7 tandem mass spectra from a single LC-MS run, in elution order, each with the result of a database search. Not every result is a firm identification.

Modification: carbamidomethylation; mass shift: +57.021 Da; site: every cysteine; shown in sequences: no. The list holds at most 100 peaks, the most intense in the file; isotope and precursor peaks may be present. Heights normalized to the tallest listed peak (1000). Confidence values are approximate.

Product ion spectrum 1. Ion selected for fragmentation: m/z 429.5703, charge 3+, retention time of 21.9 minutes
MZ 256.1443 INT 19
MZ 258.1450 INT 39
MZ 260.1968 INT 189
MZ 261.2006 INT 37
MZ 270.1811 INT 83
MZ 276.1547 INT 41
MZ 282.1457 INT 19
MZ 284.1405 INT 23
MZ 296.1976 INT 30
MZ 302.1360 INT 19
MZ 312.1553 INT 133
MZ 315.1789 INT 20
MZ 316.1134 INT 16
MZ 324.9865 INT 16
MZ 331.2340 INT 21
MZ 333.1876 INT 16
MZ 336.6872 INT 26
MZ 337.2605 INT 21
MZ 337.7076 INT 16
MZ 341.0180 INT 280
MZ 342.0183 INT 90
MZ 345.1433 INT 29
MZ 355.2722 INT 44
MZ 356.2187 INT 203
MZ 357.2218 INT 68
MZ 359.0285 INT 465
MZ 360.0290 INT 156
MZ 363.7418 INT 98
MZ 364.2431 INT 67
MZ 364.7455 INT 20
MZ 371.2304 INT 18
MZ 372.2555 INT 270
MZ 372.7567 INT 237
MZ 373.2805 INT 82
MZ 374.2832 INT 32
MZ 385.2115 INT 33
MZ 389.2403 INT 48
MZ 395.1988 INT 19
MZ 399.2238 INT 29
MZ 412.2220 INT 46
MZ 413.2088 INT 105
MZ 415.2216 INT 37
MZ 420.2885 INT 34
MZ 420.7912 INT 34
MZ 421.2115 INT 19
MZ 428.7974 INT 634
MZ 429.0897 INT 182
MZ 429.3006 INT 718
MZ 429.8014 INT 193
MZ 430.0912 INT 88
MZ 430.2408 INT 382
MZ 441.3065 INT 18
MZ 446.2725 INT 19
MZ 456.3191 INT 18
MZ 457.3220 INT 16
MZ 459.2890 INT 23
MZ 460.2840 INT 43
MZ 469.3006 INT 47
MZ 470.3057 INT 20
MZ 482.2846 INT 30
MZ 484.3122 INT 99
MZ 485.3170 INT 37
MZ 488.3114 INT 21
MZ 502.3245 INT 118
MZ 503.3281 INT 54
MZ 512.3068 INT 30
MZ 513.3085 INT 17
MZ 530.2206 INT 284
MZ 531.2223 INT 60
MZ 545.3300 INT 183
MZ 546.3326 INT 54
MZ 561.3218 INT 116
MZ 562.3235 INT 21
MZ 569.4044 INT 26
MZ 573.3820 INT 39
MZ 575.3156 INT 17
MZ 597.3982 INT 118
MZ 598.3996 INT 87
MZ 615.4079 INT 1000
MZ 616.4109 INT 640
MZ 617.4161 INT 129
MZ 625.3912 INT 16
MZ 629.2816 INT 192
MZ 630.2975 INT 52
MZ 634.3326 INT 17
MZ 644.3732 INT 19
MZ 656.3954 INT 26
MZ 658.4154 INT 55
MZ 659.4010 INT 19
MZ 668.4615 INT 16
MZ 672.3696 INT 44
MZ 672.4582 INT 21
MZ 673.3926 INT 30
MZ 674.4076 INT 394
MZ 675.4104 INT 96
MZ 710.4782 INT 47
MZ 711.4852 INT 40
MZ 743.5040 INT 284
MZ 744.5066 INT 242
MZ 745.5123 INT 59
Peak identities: 530.22 b(4) | 629.28 b(5) | 545.33 y(5) | 531.22 b(4) M+1 | 658.42 y(6) | 546.33 y(5) M+1 | 389.24 y(3) | 276.15 y(2) | 258.15 y(2)-H2O | 488.31 y(4) | 371.23 y(3)-H2O
Peptide candidates:
1. REEDVLGVIEK | good

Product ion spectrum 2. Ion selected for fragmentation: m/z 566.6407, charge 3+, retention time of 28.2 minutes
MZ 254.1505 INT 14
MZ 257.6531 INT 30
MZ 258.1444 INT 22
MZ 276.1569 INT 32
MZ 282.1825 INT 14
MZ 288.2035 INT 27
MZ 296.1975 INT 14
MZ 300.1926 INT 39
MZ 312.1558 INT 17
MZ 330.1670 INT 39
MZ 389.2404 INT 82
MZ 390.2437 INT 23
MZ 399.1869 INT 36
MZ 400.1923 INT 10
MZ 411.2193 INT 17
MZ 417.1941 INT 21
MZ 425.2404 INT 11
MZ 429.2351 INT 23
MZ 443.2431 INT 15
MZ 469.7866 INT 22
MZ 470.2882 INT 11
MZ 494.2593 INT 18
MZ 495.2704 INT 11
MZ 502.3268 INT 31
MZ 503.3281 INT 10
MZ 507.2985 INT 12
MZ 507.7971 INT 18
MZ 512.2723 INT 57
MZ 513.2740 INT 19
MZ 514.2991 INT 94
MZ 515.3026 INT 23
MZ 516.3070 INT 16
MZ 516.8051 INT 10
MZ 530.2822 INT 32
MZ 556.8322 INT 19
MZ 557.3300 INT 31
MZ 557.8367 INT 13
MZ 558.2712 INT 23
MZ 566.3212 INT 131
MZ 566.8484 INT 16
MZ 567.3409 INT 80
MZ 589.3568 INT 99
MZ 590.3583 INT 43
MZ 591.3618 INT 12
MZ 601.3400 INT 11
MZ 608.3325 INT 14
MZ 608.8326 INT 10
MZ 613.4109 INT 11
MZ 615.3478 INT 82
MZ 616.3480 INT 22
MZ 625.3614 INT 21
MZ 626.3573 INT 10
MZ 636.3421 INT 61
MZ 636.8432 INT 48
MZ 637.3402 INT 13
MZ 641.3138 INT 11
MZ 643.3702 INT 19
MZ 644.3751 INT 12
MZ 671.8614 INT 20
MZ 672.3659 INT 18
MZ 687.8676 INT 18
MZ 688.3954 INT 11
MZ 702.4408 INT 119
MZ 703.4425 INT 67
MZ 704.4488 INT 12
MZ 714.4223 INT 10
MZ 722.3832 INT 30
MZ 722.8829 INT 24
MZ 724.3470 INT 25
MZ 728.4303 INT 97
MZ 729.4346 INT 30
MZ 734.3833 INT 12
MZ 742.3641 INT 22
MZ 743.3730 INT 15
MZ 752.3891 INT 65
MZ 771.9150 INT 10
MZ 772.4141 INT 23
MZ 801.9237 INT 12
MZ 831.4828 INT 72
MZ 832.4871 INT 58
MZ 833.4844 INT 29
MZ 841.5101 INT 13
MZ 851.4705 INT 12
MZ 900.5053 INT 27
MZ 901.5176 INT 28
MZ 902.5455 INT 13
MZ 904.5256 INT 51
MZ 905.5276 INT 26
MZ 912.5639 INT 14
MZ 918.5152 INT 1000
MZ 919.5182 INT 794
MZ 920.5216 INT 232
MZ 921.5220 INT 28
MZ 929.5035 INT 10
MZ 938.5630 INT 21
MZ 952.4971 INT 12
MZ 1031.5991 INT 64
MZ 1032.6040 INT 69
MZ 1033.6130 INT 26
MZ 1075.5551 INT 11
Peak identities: 636.34 y(11)++ | 636.84 y(11)++ M+1 | 722.38 y(13)++ | 722.88 y(13)++ M+1 | 772.41 y(14)++ M+1 | 671.86 y(12)++ | 672.37 y(12)++ M+1 | 254.15 b(3) | 637.34 y(11)++ M+2 | 851.47 y(7) | 688.40 y(6) | 1075.56 y(9) | 771.92 y(14)++
Peptide candidates:
1. GPVTAPVSHYLETLGR as its M+1 isotope | fair

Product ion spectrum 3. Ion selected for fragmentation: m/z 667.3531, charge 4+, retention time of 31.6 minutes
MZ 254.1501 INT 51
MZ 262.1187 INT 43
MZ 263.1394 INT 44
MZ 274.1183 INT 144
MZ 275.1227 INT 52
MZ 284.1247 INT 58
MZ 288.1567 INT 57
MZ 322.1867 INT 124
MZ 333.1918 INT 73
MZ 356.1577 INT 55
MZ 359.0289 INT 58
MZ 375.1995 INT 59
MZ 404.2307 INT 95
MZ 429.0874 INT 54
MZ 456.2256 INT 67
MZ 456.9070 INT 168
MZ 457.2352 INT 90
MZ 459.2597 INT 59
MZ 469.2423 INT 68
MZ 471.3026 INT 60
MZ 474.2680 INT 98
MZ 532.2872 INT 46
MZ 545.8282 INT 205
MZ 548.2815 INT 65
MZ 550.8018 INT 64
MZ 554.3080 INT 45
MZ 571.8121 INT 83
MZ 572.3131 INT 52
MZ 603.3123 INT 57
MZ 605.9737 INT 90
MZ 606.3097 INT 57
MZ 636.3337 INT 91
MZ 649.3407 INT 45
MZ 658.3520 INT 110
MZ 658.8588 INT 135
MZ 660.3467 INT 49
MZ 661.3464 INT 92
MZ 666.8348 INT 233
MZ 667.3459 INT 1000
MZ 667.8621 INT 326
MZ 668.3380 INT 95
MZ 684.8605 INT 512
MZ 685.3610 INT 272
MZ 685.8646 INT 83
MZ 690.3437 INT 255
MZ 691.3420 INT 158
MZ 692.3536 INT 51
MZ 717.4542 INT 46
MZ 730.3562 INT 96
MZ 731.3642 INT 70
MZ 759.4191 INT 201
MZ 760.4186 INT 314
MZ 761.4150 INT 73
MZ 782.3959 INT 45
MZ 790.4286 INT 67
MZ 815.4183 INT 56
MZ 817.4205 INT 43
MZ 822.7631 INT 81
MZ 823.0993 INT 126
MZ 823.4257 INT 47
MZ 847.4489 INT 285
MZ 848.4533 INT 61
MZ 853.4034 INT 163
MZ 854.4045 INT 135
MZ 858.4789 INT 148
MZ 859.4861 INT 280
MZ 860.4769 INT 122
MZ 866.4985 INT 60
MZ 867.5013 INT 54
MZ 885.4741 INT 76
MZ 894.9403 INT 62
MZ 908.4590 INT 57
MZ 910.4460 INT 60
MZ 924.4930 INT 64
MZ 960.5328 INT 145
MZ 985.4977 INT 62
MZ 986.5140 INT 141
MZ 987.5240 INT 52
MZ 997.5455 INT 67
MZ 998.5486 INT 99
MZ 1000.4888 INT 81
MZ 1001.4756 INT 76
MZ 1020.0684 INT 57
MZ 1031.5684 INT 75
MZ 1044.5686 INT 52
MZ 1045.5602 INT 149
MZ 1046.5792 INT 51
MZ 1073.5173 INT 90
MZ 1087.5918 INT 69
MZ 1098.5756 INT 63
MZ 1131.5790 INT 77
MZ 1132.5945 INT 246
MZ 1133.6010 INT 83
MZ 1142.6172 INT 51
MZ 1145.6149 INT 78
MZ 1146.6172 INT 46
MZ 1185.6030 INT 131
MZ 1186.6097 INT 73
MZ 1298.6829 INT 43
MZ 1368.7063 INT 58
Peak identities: 684.86 y(13)++ | 685.36 y(13)++ M+1 | 456.91 y(13)+++ | 986.51 y(9) | 1185.60 b(11) | 823.10 y(23)+++ M+1 | 474.27 int VFNL | 636.33 y(12)++ | 571.81 y(11)++ | 685.86 y(13)++ M+2 | 822.76 y(23)+++ | 1131.58 y(21)++ | 885.47 y(8) | 1186.61 b(11) M+1 | 924.49 b(9) | 471.30 y(4) | 375.20 int FNL | 1368.71 y(13) | 284.12 int PEG | 987.52 y(9) M+1 | 572.31 y(11)++ M+1 | 1142.62 y(11) | 782.40 b(15)-H2O++ | 1298.68 b(12)
Peptide candidates:
1. SLGFSHPVVFNLPEGVTAEVDKAPR | firm

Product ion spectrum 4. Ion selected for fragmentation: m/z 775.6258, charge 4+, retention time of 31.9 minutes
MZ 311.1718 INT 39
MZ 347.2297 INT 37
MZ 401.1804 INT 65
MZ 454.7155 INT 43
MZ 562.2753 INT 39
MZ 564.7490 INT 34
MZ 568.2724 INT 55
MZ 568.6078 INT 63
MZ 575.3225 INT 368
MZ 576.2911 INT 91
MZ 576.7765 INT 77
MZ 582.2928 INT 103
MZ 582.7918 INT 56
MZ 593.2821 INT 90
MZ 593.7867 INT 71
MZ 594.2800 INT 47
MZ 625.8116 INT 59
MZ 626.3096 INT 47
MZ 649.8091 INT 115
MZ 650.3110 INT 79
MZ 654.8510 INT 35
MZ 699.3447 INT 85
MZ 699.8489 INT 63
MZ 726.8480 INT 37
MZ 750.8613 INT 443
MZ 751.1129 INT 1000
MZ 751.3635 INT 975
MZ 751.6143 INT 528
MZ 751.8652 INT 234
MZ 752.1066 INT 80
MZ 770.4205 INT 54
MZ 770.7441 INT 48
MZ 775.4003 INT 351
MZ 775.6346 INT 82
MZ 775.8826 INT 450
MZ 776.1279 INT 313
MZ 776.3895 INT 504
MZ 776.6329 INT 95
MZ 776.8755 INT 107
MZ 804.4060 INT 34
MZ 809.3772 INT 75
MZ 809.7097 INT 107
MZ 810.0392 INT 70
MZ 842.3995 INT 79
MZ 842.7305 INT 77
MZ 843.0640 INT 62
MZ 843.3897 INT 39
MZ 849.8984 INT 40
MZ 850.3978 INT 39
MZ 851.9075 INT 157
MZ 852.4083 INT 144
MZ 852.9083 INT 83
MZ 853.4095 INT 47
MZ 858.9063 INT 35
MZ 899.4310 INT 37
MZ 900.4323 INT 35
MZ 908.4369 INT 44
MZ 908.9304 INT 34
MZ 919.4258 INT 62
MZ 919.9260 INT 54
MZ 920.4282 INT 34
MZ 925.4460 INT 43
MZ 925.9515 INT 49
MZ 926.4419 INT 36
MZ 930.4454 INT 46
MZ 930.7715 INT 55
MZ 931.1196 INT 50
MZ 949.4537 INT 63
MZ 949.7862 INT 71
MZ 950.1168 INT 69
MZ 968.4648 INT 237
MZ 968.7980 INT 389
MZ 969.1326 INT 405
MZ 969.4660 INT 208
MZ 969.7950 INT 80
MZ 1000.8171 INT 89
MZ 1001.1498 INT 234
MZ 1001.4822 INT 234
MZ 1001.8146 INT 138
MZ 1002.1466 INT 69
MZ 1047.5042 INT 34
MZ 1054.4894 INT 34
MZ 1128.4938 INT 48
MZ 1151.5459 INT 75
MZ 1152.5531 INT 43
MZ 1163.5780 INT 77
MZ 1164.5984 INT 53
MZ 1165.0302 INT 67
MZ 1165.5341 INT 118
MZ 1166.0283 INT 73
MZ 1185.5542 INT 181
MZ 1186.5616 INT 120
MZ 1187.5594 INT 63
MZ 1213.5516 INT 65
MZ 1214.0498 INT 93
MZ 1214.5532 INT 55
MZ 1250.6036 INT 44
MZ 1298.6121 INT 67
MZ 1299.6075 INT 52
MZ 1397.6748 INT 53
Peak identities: 751.11 y(28)++++ M+1 | 751.36 y(28)++++ M+2 | 751.61 y(28)++++ M+3 | 750.86 y(28)++++ | 969.13 y(27)+++ M+2 | 968.80 y(27)+++ M+1 | 575.32 y(5) | 968.46 y(27)+++ | 1001.15 y(28)+++ M+1 | 1001.48 y(28)+++ M+2 | 969.47 y(27)+++ M+3 | 1185.55 y(10) | 851.91 y(15)++ | 852.41 y(15)++ M+1 | 1001.81 y(28)+++ M+3 | 1186.56 y(10) M+1 | 593.28 y(10)++ | 1000.82 y(28)+++ | 699.34 b(14)++ | 852.91 y(15)++ M+2 | 1151.55 b(12) | 593.79 y(10)++ M+1 | 949.79 y(26)+++ M+1 | 950.12 y(26)+++ M+2 | 699.85 b(14)++ M+1 | 1187.56 y(10) M+2 | 949.45 y(26)+++ | 625.81 b(13)++ | 930.77 y(25)+++ M+1 | 1397.67 b(14) | 925.95 y(16)++ M+1 | 853.41 y(15)++ M+3 | 626.31 b(13)++ M+1 | 930.45 y(25)+++ | 1250.60 b(13) | 908.44 b(18)++ | 1152.55 b(12) M+1 | 925.45 y(16)++ | 311.17 b(4) | 347.23 y(3) | 899.43 b(18)-H2O++ | 908.93 b(18)++ M+1
Peptide candidates:
1. VPGGPNVRDDSGVFPGYTVPNVYDPMISK plus a sodium ion in place of a proton (+21.982 Da), site not determined | tentative

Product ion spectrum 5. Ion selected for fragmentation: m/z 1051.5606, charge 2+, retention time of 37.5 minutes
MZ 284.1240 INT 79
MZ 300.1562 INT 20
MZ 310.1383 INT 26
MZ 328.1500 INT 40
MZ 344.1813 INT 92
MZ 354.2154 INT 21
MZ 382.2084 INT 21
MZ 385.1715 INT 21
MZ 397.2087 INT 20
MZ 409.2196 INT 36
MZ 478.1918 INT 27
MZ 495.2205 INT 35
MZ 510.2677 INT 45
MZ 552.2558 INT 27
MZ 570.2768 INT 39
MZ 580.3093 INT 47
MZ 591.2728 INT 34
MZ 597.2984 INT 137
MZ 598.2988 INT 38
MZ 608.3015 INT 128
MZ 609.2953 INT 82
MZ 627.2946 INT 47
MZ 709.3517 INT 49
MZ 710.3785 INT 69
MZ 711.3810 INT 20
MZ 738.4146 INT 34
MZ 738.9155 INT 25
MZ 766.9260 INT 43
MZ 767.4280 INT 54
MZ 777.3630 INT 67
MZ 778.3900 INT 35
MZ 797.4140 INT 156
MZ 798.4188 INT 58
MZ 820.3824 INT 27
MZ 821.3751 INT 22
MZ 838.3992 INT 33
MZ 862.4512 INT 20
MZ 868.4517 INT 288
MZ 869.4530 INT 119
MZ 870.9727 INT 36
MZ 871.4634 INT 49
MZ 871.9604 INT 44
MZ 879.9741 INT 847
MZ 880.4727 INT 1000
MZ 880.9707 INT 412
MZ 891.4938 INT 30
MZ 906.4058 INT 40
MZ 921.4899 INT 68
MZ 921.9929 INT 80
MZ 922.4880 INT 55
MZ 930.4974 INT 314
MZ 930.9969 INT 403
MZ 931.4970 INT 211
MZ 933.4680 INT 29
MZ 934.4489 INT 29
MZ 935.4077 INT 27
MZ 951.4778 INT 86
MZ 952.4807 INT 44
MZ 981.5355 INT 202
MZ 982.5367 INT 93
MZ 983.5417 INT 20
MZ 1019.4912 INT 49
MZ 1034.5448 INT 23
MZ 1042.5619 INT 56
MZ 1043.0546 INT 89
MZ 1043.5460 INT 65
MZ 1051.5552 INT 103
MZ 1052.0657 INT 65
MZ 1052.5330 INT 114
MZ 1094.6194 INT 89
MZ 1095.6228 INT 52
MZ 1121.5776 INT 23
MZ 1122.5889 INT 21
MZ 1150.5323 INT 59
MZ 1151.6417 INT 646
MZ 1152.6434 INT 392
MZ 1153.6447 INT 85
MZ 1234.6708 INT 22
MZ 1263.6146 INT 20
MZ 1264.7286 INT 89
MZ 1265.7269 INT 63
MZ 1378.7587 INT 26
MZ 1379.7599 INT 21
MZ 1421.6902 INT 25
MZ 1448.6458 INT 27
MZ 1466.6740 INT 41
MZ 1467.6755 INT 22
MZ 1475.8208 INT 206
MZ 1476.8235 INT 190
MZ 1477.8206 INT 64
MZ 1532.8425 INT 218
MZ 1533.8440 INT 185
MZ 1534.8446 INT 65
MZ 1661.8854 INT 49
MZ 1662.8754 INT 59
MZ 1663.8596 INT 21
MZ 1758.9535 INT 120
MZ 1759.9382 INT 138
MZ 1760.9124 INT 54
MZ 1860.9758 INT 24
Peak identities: 880.47 y(17)++ M+1 | 879.97 y(17)++ | 1151.64 y(11) | 880.97 y(17)++ M+2 | 931.00 y(18)++ M+1 | 1152.64 y(11) M+1 | 930.50 y(18)++ | 868.45 y(8) | 1532.84 y(15) | 931.50 y(18)++ M+2 | 1475.82 y(14) | 981.54 y(9) | 1476.82 y(14) M+1 | 1533.84 y(15) M+1 | 797.41 y(7) | 597.30 y(5) | 608.30 int PEGPNI | 1758.95 y(17) | 869.45 y(8) M+1 | 1051.56 prec++ | 982.54 y(9) M+1 | 344.18 b(3) | 1264.73 y(12) | 1094.62 y(10) | 1043.05 prec-NH3++ | 951.48 b(9) | 1153.64 y(11) M+2 | 921.99 y(18)-H2O++ M+1 | 284.12 int PEG | 710.38 y(6) | 921.49 y(18)-H2O++ | 1534.84 y(15) M+2 | 1052.07 prec++ M+1 | 1477.82 y(14) M+2 | 1265.73 y(12) M+1 | 1662.88 y(16) M+1 | 798.42 y(7) M+1 | 1042.56 prec-H2O++ | 922.49 y(18)-H2O++ M+2 | 767.43 y(15)++ M+1 | 1095.62 y(10) M+1 | 1661.89 y(16) | 871.46 y(17)-NH3++ | 627.29 b(6) | 510.27 y(4) | 952.48 b(9) M+1 | 871.96 y(17)-NH3++ M+1 | 766.93 y(15)++ | 328.15 int ETP | 570.28 b(5) | 598.30 y(5) M+1 | 409.22 y(3) | 870.97 y(17)-H2O++ | 495.22 int PEGPN | 738.41 y(14)++ | 838.40 b(8) | 933.47 b(9)-H2O | 934.45 b(9)-NH3 | 820.38 b(8)-H2O | 310.14 int ETP-H2O | 1378.76 y(13) | 738.92 y(14)++ M+1 | 1121.58 b(11) | 821.38 b(8)-NH3 | 1234.67 b(12) | 385.17 int TPEG | 1122.59 b(11) M+1 | 382.21 int GPNI | 1379.76 y(13) M+1 | 711.38 y(6) M+1 | 983.54 y(9) M+2
Peptide candidates:
1. IETPEGPNIGLIASLSTYAR | firm

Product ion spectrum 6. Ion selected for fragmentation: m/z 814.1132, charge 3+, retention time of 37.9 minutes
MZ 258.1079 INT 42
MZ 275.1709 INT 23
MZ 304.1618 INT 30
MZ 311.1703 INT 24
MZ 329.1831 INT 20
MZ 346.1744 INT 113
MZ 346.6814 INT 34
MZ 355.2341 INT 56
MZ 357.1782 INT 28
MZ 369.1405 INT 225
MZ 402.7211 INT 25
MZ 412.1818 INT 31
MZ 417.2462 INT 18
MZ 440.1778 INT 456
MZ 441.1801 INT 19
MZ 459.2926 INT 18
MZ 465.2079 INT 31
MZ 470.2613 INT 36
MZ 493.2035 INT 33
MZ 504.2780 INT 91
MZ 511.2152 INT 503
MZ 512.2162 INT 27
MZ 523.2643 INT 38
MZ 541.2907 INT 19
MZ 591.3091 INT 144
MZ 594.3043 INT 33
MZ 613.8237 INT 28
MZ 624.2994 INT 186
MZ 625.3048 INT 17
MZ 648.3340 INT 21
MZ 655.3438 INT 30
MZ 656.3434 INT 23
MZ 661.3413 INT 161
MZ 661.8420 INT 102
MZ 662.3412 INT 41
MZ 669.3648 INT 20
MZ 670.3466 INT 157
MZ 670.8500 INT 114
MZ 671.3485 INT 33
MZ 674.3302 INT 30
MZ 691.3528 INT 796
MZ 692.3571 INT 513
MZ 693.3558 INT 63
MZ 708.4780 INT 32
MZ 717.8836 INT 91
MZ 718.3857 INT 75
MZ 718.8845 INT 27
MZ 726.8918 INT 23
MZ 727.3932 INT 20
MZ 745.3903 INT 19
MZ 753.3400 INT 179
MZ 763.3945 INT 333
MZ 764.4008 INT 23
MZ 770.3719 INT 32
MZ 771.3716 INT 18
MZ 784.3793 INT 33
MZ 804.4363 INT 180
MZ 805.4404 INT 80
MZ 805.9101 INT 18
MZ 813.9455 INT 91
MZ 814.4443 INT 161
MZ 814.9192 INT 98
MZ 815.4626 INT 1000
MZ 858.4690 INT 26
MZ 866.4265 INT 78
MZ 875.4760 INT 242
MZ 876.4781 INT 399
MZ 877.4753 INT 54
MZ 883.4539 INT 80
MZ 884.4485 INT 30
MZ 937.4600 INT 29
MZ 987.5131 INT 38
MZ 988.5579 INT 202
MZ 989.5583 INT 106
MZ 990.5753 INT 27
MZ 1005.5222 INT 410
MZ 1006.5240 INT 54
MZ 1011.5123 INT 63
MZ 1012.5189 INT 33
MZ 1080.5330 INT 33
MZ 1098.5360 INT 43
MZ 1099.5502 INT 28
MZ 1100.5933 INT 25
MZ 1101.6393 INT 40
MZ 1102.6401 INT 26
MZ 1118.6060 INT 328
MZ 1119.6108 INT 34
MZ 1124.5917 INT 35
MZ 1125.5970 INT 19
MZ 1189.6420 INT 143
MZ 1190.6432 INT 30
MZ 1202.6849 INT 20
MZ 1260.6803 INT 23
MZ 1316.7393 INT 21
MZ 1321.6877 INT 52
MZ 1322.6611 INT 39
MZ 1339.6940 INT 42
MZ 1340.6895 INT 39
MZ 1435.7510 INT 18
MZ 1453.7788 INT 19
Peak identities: 691.35 y(6) | 692.36 y(6) M+1 | 875.48 y(8) | 988.56 y(9) | 804.44 y(7) | 346.17 y(6)++ | 989.56 y(9) M+1 | 883.45 b(8) | 805.44 y(7) M+1 | 866.43 b(8)-NH3 | 693.36 y(6) M+2 | 1011.51 b(9) | 355.23 b(3) | 1321.69 b(12)-H2O | 1339.69 b(12) | 1101.64 y(10) | 1340.69 b(12) M+1 | 1322.66 b(12)-NH3 | 523.26 y(4) | 470.26 b(4) | 1124.59 b(10) | 784.38 b(7) | 594.30 y(5) | 1012.52 b(9) M+1 | 655.34 b(6) | 674.33 y(6)-NH3 | 357.18 int QLN(+0.98) | 1102.64 y(10) M+1 | 402.72 y(7)++ | 311.17 int LNT-H2O | 656.34 b(6) M+1 | 1316.74 y(12) | 1202.68 y(11) | 329.18 int LNT | 1125.60 b(10) M+1 | 1435.75 b(13)-NH3
Peptide candidates:
1. IQLN(+0.98)GQEVQLNTLLALPAGQYR | firm

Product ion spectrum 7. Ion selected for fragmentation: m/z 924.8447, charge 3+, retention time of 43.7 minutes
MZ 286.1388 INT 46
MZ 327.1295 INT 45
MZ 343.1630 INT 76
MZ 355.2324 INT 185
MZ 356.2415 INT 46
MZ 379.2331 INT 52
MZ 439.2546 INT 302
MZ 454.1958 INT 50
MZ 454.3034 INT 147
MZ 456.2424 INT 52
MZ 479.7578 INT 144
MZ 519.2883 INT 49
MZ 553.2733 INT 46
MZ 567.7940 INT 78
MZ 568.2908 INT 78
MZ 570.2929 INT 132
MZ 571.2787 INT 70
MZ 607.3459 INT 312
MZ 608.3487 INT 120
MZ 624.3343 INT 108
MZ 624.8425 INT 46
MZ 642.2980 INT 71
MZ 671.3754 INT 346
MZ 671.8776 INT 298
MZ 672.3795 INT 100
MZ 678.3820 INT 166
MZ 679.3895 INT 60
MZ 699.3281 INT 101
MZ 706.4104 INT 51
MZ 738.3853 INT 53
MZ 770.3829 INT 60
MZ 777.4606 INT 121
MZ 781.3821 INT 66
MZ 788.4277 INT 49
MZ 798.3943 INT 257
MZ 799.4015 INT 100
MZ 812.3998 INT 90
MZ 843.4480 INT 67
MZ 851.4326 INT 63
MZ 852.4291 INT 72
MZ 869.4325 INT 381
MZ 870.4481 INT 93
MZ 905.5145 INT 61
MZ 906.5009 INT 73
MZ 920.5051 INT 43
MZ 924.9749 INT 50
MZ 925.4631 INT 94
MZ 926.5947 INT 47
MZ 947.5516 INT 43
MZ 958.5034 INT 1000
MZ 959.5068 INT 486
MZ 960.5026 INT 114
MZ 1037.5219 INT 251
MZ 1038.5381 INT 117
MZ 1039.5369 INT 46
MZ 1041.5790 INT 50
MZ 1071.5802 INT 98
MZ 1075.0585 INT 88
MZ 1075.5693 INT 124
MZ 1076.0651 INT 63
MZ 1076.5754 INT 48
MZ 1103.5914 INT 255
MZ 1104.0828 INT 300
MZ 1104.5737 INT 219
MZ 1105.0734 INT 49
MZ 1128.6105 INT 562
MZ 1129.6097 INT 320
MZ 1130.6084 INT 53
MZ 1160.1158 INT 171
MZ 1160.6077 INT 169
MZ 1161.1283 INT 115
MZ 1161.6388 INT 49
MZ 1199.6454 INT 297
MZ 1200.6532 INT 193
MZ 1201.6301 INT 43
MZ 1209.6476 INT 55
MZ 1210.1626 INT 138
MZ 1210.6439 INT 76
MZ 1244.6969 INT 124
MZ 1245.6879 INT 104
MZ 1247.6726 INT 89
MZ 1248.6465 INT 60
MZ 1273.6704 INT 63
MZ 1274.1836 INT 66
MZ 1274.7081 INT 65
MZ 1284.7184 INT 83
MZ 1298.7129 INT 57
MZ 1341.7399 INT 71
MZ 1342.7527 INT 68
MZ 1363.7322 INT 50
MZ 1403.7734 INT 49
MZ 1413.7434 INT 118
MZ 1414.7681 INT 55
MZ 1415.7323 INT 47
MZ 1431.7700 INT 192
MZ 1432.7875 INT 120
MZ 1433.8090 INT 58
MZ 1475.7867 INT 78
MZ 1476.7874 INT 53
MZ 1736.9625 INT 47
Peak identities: 671.38 y(13)++ | 439.25 int LPEV | 671.88 y(13)++ M+1 | 1103.59 y(21)++ | 1431.77 b(13) | 355.23 b(3) | 1160.12 y(22)++ | 1160.61 y(22)++ M+1 | 454.30 b(4) | 1244.70 y(12) | 1075.57 y(20)++ M+1 | 672.38 y(13)++ M+2 | 1075.06 y(20)++ | 1284.72 b(12) | 1341.74 y(13) | 1342.75 y(13) M+1 | 1076.07 y(20)++ M+2 | 1273.67 y(24)++ | 1414.77 b(13)-NH3 | 1209.65 y(23)++ | 519.29 int PPGGLP | 1076.58 y(20)++ M+3 | 920.51 y(8)
Peptide candidates:
1. IIQVLGPVVDVEFPPGGLPEVYTALK + a sodium ion in place of a proton (+21.982 Da) (site open) | tentative

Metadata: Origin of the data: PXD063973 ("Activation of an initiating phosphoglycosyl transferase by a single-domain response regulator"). This sample is of Myxococcus xanthus DK 1622 origin. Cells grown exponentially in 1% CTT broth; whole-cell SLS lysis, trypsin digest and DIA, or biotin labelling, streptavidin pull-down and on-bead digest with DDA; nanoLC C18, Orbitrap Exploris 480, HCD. Sample conditions: strain: DK1622 background; material: cells. The protease here was trypsin. For these measurements the instrument was Orbitrap Exploris 480 and fragmentation was done by HCD.